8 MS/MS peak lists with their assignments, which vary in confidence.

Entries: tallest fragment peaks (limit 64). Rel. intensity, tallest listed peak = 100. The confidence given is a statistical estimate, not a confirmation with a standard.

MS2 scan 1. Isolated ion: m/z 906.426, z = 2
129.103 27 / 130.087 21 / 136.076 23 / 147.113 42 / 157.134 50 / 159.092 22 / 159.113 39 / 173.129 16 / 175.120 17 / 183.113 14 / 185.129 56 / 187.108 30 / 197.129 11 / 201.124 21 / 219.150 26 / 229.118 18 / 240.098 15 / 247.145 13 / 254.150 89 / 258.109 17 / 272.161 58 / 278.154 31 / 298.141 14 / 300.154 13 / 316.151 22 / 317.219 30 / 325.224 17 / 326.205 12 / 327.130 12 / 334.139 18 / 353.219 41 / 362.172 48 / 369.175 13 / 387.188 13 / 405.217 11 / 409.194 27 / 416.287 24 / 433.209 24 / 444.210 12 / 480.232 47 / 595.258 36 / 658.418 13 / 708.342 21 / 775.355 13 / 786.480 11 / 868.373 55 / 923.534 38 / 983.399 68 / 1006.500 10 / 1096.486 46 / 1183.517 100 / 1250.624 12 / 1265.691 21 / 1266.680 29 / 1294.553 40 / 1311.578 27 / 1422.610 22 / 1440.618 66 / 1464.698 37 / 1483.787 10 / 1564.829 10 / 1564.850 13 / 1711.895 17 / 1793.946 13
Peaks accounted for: 129.10 -> y1-H2O | 130.09 -> y1-NH3 | 147.11 -> y1 | 157.13 -> a2 | 159.11 -> int(SV-CO) | 173.13 -> int(LS-CO) | 183.11 -> int(LS-H2O) | 185.13 -> b2 | 187.11 -> int(SV) | 201.12 -> int(LS) | 229.12 -> int(VE) | 240.10 -> int(EQ-H2O) | 254.15 -> b3-H2O | 258.11 -> int(EQ) | 272.16 -> b3 | 278.15 -> y2 | 298.14 -> int(SVE-H2O) | 300.15 -> int(LDA) | 316.15 -> int(SVE) | 353.22 -> b4-H2O | 409.19 -> y3 | 444.21 -> int(SVEQ) | 480.23 -> y4 | 595.26 -> y5 | 708.34 -> y6 | 868.37 -> y7 | 983.40 -> y8 | 1096.49 -> y9 | 1183.52 -> y10 | 1294.55 -> y11-NH3 | 1311.58 -> y11 | 1422.61 -> y12-H2O | 1440.62 -> y12
Candidate sequences:
- ALSVEQSLDC[Carbamidomethyl]LDAMMK isolated at M+1: confident, 99%

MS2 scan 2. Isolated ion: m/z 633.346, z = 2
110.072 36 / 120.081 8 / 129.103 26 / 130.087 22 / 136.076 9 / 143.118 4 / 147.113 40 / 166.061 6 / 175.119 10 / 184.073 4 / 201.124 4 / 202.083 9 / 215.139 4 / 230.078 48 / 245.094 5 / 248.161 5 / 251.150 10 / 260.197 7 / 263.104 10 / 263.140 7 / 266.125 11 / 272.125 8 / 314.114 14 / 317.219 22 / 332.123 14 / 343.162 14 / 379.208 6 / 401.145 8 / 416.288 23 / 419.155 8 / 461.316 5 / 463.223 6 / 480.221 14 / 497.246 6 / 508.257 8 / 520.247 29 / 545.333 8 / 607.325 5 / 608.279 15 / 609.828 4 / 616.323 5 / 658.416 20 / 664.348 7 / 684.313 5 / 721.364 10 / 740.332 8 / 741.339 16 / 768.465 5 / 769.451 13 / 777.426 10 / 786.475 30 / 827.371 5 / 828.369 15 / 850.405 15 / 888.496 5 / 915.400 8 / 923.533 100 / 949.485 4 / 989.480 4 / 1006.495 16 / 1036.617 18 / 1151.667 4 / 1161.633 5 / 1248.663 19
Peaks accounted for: 110.07 -> Imm-H | 129.10 -> y1-H2O | 130.09 -> y1-NH3 | 147.11 -> y1 | 202.08 -> a2 | 230.08 -> b2 | 251.15 -> int(IH) | 260.20 -> y2 | 266.13 -> int(HQ) | 317.22 -> y3 | 343.16 -> b3 | 379.21 -> int(IHQ) | 416.29 -> y4 | 480.22 -> b4 | 545.33 -> y5 | 608.28 -> b5 | 658.42 -> y6 | 721.36 -> b6 | 768.47 -> y7-H2O | 769.45 -> y7-NH3 | 786.48 -> y7 | 850.41 -> b7 | 923.53 -> y8 | 1006.50 -> b9 | 1036.62 -> y9
Candidate sequences:
- NDIHQLEVGIK: confident, 99%

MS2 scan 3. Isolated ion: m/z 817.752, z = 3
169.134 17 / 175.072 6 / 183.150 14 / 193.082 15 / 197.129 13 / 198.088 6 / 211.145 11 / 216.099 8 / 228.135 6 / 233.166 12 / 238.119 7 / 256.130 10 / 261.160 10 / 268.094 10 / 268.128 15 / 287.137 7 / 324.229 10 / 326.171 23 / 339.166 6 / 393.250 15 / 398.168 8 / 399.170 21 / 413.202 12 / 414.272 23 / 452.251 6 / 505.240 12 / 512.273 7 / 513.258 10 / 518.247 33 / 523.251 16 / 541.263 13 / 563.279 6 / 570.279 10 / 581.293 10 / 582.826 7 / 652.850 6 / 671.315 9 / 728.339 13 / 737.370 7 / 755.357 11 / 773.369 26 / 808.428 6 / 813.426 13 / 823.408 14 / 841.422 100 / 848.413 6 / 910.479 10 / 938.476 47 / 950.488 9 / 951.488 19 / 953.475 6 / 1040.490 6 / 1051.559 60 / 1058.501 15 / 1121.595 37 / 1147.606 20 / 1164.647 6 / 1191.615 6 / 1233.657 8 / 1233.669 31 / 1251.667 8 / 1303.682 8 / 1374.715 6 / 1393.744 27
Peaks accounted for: 169.13 -> int(PV-CO) | 175.07 -> y2-H2O | 183.15 -> int(LP-CO) | 193.08 -> y2 | 197.13 -> int(PV) | 211.15 -> int(LP) | 238.12 -> int(APS-H2O) | 256.13 -> int(APS) | 324.23 -> int(LPI) | 326.17 -> int(PVE) | 413.20 -> int(PVES) | 452.25 -> int(PGTPV) | 518.25 -> y5 | 541.26 -> int(PSTPGT) | 581.29 -> int(PGTPVE) | 582.83 -> b11^2+ | 652.85 -> b13-H2O^2+ | 671.32 -> b6 | 728.34 -> b7 | 755.36 -> y8-H2O | 773.37 -> y8 | 813.43 -> a8 | 823.41 -> b8-H2O | 841.42 -> b8 | 910.48 -> a9 | 938.48 -> b9 | 1040.49 -> y11-H2O | 1051.56 -> b10 | 1058.50 -> y11 | 1164.65 -> b11 | 1233.66 -> b12-H2O | 1251.67 -> b12 | 1393.74 -> b14
Candidate sequences:
- LGHSEFGLPILSAAPSTPGTPVESS: fairly confident, 90%

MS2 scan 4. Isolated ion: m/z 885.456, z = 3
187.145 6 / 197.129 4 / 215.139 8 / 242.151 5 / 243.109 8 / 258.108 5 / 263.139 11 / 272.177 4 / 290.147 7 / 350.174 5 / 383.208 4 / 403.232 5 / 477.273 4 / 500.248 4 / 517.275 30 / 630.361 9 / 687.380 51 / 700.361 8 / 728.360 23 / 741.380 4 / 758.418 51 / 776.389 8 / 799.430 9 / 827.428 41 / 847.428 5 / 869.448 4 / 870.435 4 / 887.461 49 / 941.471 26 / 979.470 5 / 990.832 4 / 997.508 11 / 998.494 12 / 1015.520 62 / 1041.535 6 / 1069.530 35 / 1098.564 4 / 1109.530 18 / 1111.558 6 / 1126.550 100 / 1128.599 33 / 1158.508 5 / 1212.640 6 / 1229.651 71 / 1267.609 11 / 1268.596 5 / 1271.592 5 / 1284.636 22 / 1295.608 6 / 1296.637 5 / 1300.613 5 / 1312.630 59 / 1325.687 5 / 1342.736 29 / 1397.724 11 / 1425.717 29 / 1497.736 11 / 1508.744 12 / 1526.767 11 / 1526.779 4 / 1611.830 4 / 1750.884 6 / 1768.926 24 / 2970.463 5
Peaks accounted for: 187.15 -> int(IT-CO) | 197.13 -> int(IT-H2O) | 215.14 -> int(IT) | 242.15 -> int(LQ) | 243.11 -> int(NQ) | 258.11 -> int(QE) | 290.15 -> y2 | 403.23 -> y3 | 500.25 -> y4-NH3 | 517.28 -> y4 | 630.36 -> y5 | 687.38 -> y6 | 700.36 -> a6 | 728.36 -> b6 | 758.42 -> y7 | 799.43 -> a7 | 827.43 -> b7 | 869.45 -> y8-H2O | 870.44 -> y8-NH3 | 887.46 -> y8 | 941.47 -> b8 | 997.51 -> y9-H2O | 998.49 -> y9-NH3 | 1015.52 -> y9 | 1041.54 -> a9 | 1069.53 -> b9 | 1098.56 -> a10 | 1109.53 -> b10-NH3 | 1126.55 -> b10 | 1128.60 -> y10 | 1229.65 -> y11 | 1284.64 -> a11 | 1295.61 -> b11-NH3 | 1312.63 -> b11 | 1342.74 -> y12 | 1397.72 -> a12 | 1425.72 -> b12 | 1508.74 -> b13-H2O | 1526.77 -> b13 | 1750.88 -> b15-NH3
Candidate sequences:
- RVEES[Formyl]VVNQGWITLQEAGINLDR: leaning, 75%

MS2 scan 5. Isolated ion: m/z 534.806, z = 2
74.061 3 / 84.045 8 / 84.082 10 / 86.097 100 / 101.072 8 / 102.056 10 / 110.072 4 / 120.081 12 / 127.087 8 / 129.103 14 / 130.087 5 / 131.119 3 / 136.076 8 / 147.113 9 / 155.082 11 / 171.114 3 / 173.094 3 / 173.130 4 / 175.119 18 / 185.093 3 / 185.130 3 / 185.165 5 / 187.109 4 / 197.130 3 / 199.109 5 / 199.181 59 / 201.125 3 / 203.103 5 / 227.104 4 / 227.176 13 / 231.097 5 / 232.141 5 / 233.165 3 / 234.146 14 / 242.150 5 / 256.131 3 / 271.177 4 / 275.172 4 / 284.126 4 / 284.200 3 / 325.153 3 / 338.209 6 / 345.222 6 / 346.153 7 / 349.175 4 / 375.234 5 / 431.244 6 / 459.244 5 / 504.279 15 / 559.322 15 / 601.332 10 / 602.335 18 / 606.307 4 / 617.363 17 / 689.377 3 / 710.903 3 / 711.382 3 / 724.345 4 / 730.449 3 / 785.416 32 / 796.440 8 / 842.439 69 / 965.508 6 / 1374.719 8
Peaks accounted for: 84.05 -> Imm-E-H2O | 86.10 -> Imm-L/I | 102.06 -> Imm-E | 127.09 -> int(GP-CO) | 155.08 -> int(GP) | 171.11 -> int(IG) | 175.12 -> y1 | 199.11 -> int(PE-CO) | 199.18 -> a2 | 227.10 -> int(PE) | 227.18 -> b2 | 232.14 -> y2 | 284.13 -> int(GPE) | 284.20 -> b3 | 345.22 -> y3 | 559.32 -> y5 | 785.42 -> y7 | 842.44 -> y8
Candidate sequences:
- LIGPES[Formyl]VIGR: fairly confident, 90%

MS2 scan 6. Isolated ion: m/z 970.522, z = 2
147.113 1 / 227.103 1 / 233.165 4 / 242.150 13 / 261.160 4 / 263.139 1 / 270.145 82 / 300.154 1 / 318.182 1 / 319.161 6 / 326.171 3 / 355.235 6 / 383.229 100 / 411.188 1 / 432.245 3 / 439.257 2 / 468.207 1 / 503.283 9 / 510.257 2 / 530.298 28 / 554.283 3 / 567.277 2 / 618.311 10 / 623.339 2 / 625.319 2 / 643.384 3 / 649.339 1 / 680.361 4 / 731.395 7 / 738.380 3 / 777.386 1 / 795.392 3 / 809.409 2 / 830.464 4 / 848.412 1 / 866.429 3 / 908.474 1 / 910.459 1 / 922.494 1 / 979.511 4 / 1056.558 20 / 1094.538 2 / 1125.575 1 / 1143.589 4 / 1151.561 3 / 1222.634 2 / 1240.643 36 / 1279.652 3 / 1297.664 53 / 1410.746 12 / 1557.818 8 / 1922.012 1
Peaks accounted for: 147.11 -> y1 | 227.10 -> int(PE) | 233.17 -> int(IF-CO) | 242.15 -> a3 | 261.16 -> int(IF) | 270.15 -> b3 | 300.15 -> int(IDA) | 318.18 -> int(FIG) | 319.16 -> y3 | 326.17 -> int(PEV) | 355.24 -> a4 | 383.23 -> b4 | 411.19 -> int(PSPE) | 432.25 -> y4 | 439.26 -> int(PEVI) | 503.28 -> y5 | 510.26 -> int(PSPEV) | 530.30 -> b5 | 554.28 -> int(PEVID) | 618.31 -> y6 | 623.34 -> int(PSPEVI) | 625.32 -> int(PEVIDA) | 643.38 -> b6 | 649.34 -> y13^2+ | 731.40 -> y7 | 830.46 -> y8 | 1056.56 -> y10 | 1125.58 -> y11-H2O | 1143.59 -> y11 | 1222.63 -> y12-H2O | 1240.64 -> y12 | 1279.65 -> y13-H2O | 1297.66 -> y13 | 1410.75 -> y14 | 1557.82 -> y15
Candidate sequences:
- [Formyl]-AGLIFIGPSPEVIDALGDK: fairly confident, 85%

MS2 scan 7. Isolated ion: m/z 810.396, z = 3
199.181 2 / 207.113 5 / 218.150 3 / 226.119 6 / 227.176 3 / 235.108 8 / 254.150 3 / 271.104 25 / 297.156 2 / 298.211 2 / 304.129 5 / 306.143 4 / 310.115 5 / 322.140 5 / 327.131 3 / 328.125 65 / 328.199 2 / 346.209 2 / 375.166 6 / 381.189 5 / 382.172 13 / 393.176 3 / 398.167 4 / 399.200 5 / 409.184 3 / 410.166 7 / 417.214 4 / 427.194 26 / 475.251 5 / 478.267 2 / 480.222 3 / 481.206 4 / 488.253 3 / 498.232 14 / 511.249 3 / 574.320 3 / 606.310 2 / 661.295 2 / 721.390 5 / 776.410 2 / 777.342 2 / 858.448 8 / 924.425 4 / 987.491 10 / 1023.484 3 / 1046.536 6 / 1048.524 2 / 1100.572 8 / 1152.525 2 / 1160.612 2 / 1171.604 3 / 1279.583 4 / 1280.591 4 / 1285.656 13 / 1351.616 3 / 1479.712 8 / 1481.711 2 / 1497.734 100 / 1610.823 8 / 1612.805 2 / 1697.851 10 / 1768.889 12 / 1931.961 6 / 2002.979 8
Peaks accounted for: 207.11 -> int(AY-CO) | 218.15 -> y2 | 235.11 -> int(AY) | 271.10 -> b3 | 304.13 -> int(YAS-H2O) | 306.14 -> int(AYA) | 310.12 -> b4-H2O | 322.14 -> int(YAS) | 327.13 -> int(PDN) | 328.13 -> b4 | 328.20 -> y3-H2O | 346.21 -> y3 | 393.18 -> int(AYAS) | 398.17 -> int(PDNA) | 399.20 -> a5 | 409.18 -> b5-H2O | 410.17 -> b5-NH3 | 427.19 -> b5 | 475.25 -> y4 | 480.22 -> b6-H2O | 481.21 -> b6-NH3 | 498.23 -> b6 | 511.25 -> int(PDNAI) | 574.32 -> y5 | 661.30 -> b7 | 721.39 -> y6 | 858.45 -> y7 | 987.49 -> y8 | 1100.57 -> y9 | 1171.60 -> y10 | 1285.66 -> y11 | 1479.71 -> y13-H2O | 1497.73 -> y13 | 1610.82 -> y14 | 1697.85 -> y15 | 1768.89 -> y16 | 1931.96 -> y17 | 2002.98 -> y18
Candidate sequences:
- [Formyl]-GANGVAYASLPDNAIEHFVEQAK: fairly confident, 85%

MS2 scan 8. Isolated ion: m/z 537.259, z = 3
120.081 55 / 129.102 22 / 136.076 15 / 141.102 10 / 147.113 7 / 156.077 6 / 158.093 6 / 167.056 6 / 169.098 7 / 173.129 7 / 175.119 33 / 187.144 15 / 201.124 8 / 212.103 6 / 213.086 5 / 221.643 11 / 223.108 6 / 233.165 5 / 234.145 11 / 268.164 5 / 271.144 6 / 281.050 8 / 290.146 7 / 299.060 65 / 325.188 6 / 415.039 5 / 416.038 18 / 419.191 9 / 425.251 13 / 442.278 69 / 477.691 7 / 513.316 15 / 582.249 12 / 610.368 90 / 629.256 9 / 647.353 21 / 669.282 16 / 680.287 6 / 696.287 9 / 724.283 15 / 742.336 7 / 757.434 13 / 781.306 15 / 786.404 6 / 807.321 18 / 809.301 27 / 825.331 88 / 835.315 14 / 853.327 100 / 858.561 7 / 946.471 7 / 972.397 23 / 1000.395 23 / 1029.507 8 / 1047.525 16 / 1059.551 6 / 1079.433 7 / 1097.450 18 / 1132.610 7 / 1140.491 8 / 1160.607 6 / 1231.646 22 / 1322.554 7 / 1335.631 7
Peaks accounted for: 120.08 -> Imm-F | 141.10 -> int(PA-CO) | 158.09 -> y1-NH3 | 169.10 -> int(PA) | 175.12 -> y1 | 221.64 -> y4^2+ | 268.16 -> int(GPI) | 425.25 -> y4-NH3 | 442.28 -> y4 | 513.32 -> y5 | 610.37 -> y6 | 724.28 -> b7 | 757.43 -> y7 | 825.33 -> a8 | 835.32 -> b8-H2O | 853.33 -> b8 | 1000.40 -> b9 | 1079.43 -> b10-H2O | 1097.45 -> b10 | 1322.55 -> b13
Candidate sequences:
- S[Phospho]TSGPITEFPAPGLR: tentative, 40%
- STS[Phospho]GPITEFPAPGLR: doubtful, 30%
- ST[Phospho]SGPITEFPAPGLR: doubtful, 20%
- STSGPIT[Phospho]EFPAPGLR: doubtful, 10%

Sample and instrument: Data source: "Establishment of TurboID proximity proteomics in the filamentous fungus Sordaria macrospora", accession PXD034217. The biological source of the sample is Sordaria macrospora. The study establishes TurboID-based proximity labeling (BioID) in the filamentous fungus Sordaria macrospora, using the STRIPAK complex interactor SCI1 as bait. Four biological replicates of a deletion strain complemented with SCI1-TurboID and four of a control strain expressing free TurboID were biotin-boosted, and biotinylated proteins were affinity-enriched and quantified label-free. Peptides were generated by digestion with trypsin. The peptides were measured on Q Exactive HF. Note that fragments of known charge are reported as if singly charged.